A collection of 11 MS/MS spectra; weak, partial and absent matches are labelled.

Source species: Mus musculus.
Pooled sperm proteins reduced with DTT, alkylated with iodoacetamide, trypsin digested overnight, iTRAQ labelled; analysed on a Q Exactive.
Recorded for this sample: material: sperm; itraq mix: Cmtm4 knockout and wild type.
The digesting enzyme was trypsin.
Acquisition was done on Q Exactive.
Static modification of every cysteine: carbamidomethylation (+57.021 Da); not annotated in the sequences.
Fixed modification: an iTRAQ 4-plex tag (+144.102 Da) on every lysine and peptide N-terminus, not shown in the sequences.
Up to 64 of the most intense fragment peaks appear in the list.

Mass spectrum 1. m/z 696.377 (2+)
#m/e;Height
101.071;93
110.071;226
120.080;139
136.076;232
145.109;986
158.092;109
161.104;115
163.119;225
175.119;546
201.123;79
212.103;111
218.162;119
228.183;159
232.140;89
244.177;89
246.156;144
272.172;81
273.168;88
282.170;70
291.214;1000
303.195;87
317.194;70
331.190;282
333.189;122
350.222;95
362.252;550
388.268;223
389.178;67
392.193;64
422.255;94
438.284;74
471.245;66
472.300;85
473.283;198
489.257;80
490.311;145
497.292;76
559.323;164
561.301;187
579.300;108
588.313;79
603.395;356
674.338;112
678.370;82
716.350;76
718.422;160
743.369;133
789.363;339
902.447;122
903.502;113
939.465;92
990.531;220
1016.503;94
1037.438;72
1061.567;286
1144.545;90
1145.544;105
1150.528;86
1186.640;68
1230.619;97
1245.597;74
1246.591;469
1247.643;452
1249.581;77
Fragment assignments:
  291.214 y1
  362.252 y2
  490.311 y3
  603.395 y4
  718.422 y5
  903.502 y7
  990.531 y8
  1061.567 y9
  331.190 b1
  489.257 b3
  674.338 b5
  789.363 b6
  902.447 b7
  472.300 y3-H2O
  473.283 y3-NH3
  471.245 b3-H2O
  303.195 a1
  101.071 imm(Q)
  145.109 whole tag
Sequence: WASGQDLQAK
Confidence: almost certain, 99%
Lower-ranked matches: nothing close
Molecular formula: C56[13C]6H98N16[15N]2O18
Cleavages seen: 8 of 9
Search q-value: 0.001
Order taken from the database: G4-Q5

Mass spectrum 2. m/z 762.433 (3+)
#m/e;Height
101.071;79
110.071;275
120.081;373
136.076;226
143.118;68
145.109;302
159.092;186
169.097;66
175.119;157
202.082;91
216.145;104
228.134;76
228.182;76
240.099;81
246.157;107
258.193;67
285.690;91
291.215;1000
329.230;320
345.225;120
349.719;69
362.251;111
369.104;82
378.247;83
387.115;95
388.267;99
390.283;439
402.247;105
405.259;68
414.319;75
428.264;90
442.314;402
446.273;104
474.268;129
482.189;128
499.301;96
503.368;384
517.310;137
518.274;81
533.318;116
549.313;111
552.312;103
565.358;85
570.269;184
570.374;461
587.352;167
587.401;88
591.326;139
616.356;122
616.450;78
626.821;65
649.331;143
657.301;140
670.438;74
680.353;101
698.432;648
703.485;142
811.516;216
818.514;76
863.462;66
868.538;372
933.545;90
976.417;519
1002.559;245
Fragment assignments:
  175.119 y1
  345.225 y3
  474.268 y4
  587.352 y5
  258.193 b1
  329.230 b2
  442.314 b3
  570.374 b4
  698.432 b5
  414.319 a3
  670.438 a5
  101.071 imm(Q)
  145.109 whole tag
Sequence: LALQQDLTSM(ox)APGLVIQ(deam)AVR
Confidence: about even, 40%
Lower-ranked matches: LALQQDLTSM(ox)APGLVIQAVR via the M+1 peak (less likely, 15%); LALQQDLTSMAP(ox)GLVIQAVR via the M+1 peak (less likely, 15%)

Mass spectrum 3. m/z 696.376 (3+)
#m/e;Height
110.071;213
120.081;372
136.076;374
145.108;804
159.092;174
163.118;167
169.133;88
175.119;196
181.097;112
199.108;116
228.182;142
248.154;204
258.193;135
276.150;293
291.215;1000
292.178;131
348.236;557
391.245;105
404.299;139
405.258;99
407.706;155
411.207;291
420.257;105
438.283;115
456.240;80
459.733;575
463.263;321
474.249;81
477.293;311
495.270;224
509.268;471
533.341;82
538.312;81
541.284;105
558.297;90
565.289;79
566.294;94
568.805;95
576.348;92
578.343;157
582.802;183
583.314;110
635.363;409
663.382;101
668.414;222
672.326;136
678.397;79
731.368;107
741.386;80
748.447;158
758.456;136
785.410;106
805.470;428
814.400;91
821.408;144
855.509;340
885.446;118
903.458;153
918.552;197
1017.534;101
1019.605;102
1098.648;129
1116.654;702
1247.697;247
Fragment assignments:
  291.215 y1
  348.236 y2
  463.263 y3
  576.348 y4
  663.382 y5
  821.408 b4
  411.207 b4(2+)
  459.733 b5(2+)
  1017.534 b6
  509.268 b6(2+)
  582.802 b7(2+)
  120.081 imm(F)
  145.108 whole tag
Sequence: DKCEPVFLFSLN(deam)GK
Confidence: almost certain, 99%
Lower-ranked matches: nothing close
Molecular formula: C87[13C]9H151N20[15N]3O26S
Cleavages seen: 9 of 13
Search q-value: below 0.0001
Order taken from the database: D1-E4, L8-F9

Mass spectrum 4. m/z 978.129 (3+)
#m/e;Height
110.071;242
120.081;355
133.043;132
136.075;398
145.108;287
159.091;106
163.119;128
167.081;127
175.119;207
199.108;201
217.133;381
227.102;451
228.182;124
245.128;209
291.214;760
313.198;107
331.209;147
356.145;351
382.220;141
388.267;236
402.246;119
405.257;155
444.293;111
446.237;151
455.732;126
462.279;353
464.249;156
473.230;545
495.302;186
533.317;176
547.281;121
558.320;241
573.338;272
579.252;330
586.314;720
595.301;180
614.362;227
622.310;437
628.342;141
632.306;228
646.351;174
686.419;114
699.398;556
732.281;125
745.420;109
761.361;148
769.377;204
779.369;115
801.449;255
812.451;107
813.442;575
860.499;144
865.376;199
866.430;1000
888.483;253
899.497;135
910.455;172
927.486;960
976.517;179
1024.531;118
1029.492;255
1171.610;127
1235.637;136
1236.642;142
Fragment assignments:
  291.214 y1
  405.257 y2
  462.279 y3
  622.310 y4
  769.377 y5
  866.430 y6
  1029.492 y7
  313.198 b2
  473.230 b3
  586.314 b4
  699.398 b5
  813.442 b6
  927.486 b7
  1024.531 b8
  1171.610 b9
  910.455 b7-NH3
  558.320 a4
  199.108 internal PE-CO
  217.133 internal PF-CO
  227.102 internal PE
  245.128 internal PF
  356.145 internal PEE
  732.281 internal PEEFND
  120.081 imm(F)
  133.043 imm(C(cam))
  136.075 imm(Y)
  145.108 whole tag
Sequence: PACILNNPFPEEFNDYPFCGNK via the M+1 peak
Confidence: highly likely, 90%
Lower-ranked matches: nothing close
Molecular formula: C127[13C]6H191N31[15N]2O38S2
Cleavages seen: 15 of 21
Order taken from the database: P1-A2, P10-D15

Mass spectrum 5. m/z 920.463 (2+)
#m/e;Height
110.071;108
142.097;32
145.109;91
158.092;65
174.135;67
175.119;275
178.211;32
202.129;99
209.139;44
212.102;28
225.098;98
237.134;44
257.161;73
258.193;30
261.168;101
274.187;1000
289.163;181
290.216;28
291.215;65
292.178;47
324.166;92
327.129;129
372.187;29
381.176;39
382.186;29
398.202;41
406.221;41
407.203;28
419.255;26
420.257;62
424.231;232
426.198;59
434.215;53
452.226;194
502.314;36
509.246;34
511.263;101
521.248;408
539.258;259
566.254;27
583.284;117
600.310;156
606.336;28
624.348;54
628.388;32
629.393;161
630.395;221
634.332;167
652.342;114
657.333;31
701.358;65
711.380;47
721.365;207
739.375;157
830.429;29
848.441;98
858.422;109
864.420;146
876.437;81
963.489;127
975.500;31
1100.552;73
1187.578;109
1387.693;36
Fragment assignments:
  175.119 y1
  274.187 y2
  600.310 y5
  701.358 y6
  864.420 y7
  963.489 y8
  1100.552 y9
  1187.578 y10
  1387.693 y12
  202.129 b1
  289.163 b2
  452.226 b3
  539.258 b4
  652.342 b5
  739.375 b6
  876.437 b7
  975.500 b8
  158.092 y1-NH3
  257.161 y2-NH3
  372.187 y3-NH3
  583.284 y5-NH3
  434.215 b3-H2O
  521.248 b4-H2O
  634.332 b5-H2O
  721.365 b6-H2O
  858.422 b7-H2O
  174.135 a1
  261.168 a2
  424.231 a3
  511.263 a4
  624.348 a5
  711.380 a6
  848.441 a7
  209.139 internal HV-CO
  212.102 internal PN
  225.098 internal SH
  237.134 internal HV
  324.166 internal SHV
  327.129 internal PND
  426.198 internal PNDV
  110.071 imm(H)
  145.109 whole tag
Sequence: GSYSLSHVYTPNDVR via the M+1 peak
Confidence: almost certain, 99%
Lower-ranked matches: nothing close
Molecular formula: C78[13C]3H123N22[15N]O26
Cleavages seen: 12 of 14
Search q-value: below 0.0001
Order taken from the database: P11-D13

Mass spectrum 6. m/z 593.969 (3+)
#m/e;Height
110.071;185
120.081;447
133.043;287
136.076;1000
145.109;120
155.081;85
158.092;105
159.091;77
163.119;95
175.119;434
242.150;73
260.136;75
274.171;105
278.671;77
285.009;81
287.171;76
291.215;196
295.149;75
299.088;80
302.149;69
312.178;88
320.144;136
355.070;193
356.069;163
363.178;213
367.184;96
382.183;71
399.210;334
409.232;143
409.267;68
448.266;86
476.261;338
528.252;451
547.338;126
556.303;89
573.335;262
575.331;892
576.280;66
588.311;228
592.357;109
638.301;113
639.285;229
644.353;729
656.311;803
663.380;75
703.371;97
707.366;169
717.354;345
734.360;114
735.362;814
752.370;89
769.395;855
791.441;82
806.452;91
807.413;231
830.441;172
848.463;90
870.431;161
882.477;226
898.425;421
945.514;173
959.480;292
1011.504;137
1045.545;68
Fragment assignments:
  175.119 y1
  312.178 y2
  399.210 y3
  528.252 y4
  656.311 y5
  769.395 y6
  882.477 y7
  1045.545 y8
  363.178 b1
  476.261 b2
  575.331 b3
  735.362 b4
  898.425 b5
  1011.504 b6
  158.092 y1-NH3
  295.149 y2-NH3
  382.183 y3-NH3
  638.301 y5-H2O
  639.285 y5-NH3
  320.144 y5-NH3(2+)
  752.370 y6-NH3
  717.354 b4-H2O
  448.266 a2
  547.338 a3
  707.366 a4
  870.431 a5
  242.150 internal LQ
  110.071 imm(H)
  133.043 imm(C(cam))
  136.076 imm(Y)
  159.091 imm(W)
  145.109 whole tag
Sequence: W(diox)LVCYLLQESHR
Confidence: highly likely, 90%
Lower-ranked matches: nothing close
Molecular formula: C77[13C]3H122N21[15N]O22S
Cleavages seen: 11 of 11
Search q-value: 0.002
Order taken from the database: none

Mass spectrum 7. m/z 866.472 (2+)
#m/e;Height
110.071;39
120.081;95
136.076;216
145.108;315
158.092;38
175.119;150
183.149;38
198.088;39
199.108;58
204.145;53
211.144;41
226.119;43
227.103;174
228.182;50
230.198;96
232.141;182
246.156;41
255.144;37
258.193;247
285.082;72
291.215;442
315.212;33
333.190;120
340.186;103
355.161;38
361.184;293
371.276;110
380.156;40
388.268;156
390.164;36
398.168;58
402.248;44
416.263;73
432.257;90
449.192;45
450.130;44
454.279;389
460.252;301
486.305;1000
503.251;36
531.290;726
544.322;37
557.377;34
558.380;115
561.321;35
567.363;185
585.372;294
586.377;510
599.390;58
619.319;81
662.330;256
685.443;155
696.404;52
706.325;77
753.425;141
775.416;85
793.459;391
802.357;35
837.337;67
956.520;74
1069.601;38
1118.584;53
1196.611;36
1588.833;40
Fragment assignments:
  291.215 y1
  454.279 y2
  567.363 y3
  696.404 y4
  793.459 y5
  956.520 y6
  1069.601 y7
  232.141 b1
  361.184 b2
  460.252 b3
  531.290 b4
  662.330 b5
  775.416 b6
  204.145 a1
  333.190 a2
  432.257 a3
  199.108 internal PE-CO
  227.103 internal PE
  340.186 internal PEL
  390.164 internal YPE
  503.251 internal LYPE
  136.076 imm(Y)
  145.108 whole tag
Sequence: SEVAMLYPELYK via the M+1 peak
Confidence: almost certain, 99%
Lower-ranked matches: nothing close
Molecular formula: C75[13C]6H127N15[15N]2O22S
Cleavages seen: 11 of 11
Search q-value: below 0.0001
Order taken from the database: none

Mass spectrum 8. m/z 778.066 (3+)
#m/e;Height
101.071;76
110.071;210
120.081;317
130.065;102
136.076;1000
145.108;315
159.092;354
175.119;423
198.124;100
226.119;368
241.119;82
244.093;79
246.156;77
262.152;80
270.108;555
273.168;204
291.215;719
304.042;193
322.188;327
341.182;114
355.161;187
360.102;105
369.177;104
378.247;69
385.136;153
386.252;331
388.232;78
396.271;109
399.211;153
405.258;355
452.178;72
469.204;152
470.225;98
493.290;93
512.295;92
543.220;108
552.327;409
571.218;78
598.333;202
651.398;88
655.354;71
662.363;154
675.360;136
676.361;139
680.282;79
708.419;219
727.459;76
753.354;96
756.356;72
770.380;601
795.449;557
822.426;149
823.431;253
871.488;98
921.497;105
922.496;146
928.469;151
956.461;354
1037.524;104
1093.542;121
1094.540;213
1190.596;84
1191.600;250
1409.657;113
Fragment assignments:
  291.215 y1
  405.258 y2
  552.327 y3
  651.398 y4
  708.419 y5
  795.449 y6
  273.168 b1
  386.252 b2
  598.333 b4
  655.354 b5
  770.380 b6
  956.461 b7
  388.232 y2-NH3
  753.354 b6-NH3
  928.469 a7
  270.108 internal PN(deam)G
  355.161 internal PQE
  385.136 internal PN(deam)GD
  469.204 internal PQEN
  571.218 internal PN(deam)GDW
  101.071 imm(Q)
  120.081 imm(F)
  159.092 imm(W)
  145.108 whole tag
Sequence: QLPN(deam)GDWPQENISGVFNK
Confidence: almost certain, 98%
Lower-ranked matches: nothing close
Molecular formula: C99[13C]6H158N26[15N]2O32
Cleavages seen: 12 of 17
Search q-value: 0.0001
Order taken from the database: P3-N4, P8-I12

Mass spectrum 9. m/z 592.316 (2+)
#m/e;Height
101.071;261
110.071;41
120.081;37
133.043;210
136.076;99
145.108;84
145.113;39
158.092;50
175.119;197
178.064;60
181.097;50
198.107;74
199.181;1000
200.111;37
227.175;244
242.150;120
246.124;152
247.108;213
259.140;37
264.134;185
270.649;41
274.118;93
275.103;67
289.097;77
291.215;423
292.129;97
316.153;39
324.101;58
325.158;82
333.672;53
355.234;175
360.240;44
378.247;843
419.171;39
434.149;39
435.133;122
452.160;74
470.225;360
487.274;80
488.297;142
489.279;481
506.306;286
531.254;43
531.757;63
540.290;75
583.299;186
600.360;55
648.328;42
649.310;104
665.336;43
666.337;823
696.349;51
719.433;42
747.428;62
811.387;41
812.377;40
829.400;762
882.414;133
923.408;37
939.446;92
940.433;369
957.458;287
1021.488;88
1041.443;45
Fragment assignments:
  175.119 y1
  696.349 y5
  882.414 y7
  487.274 b3
  600.360 b4
  747.428 b5
  158.092 y1-NH3
  259.140 y2-NH3
  419.171 y3-NH3
  719.433 a5
  583.299 precursor-NH3(2+)
  120.081 imm(F)
  133.043 imm(C(cam))
  145.108 whole tag
Sequence: RGEIFCTR via the M+1 peak
Confidence: more likely than not, 80%
Lower-ranked matches: nothing close

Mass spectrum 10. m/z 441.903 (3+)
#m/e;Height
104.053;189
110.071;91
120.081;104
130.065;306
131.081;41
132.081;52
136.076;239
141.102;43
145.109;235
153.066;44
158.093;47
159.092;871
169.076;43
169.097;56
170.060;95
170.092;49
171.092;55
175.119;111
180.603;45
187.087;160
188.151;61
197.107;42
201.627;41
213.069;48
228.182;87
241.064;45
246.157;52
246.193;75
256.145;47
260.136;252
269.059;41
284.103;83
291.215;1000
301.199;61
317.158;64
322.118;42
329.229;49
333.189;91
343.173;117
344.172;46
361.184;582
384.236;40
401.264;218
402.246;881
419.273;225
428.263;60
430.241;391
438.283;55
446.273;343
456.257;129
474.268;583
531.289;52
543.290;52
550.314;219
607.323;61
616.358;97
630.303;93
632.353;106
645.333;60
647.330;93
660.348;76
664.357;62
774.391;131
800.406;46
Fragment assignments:
  291.215 y1
  419.273 y2
  550.314 y3
  664.357 y4
  260.136 b1
  361.184 b2
  474.268 b3
  660.348 b4
  774.391 b5
  401.264 y2-H2O
  402.246 y2-NH3
  201.627 y2-NH3(2+)
  647.330 y4-NH3
  343.173 b2-H2O
  456.257 b3-H2O
  333.189 a2
  446.273 a3
  632.353 a4
  104.053 imm(M)
  159.092 imm(W)
  145.109 whole tag
Sequence: DTLWNMQK
Confidence: almost certain, 99%
Lower-ranked matches: nothing close
Molecular formula: C53[13C]6H94N14[15N]2O16S
Cleavages seen: 7 of 7
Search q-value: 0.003
Order taken from the database: none

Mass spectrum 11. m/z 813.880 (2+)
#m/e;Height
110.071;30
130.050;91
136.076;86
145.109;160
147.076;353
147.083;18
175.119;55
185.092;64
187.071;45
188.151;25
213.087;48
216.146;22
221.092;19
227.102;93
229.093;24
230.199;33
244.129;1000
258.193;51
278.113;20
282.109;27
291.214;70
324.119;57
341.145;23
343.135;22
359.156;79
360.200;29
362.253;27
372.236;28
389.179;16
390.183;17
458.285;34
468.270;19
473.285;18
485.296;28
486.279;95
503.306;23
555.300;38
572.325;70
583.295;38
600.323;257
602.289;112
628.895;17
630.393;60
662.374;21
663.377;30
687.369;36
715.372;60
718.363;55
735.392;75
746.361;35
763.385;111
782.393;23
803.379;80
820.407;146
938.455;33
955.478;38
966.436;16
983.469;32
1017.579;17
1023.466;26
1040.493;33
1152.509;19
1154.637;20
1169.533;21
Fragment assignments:
  147.076 y1
  244.129 y2
  359.156 y3
  258.193 b1
  372.236 b2
  486.279 b3
  600.323 b4
  763.385 b5
  820.407 b6
  983.469 b7
  1040.493 b8
  1169.533 b9
  130.050 y1-NH3
  227.102 y2-NH3
  341.145 y3-H2O
  468.270 b3-H2O
  583.295 b4-NH3
  746.361 b5-NH3
  803.379 b6-NH3
  966.436 b7-NH3
  1023.466 b8-NH3
  1152.509 b9-NH3
  230.199 a1
  458.285 a3
  572.325 a4
  735.392 a5
  955.478 a7
  185.092 internal DP-CO
  187.071 internal GE
  213.087 internal DP
  221.092 internal YG
  229.093 internal NN
  278.113 internal NY
  343.135 internal NNN
  136.076 imm(Y)
  145.109 whole tag
Sequence: INNNYGYGEVDPQ
Confidence: almost certain, 99%
Lower-ranked matches: nothing close
Molecular formula: C68[13C]3H103N18[15N]O25
Cleavages seen: 12 of 12
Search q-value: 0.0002
Order taken from the database: none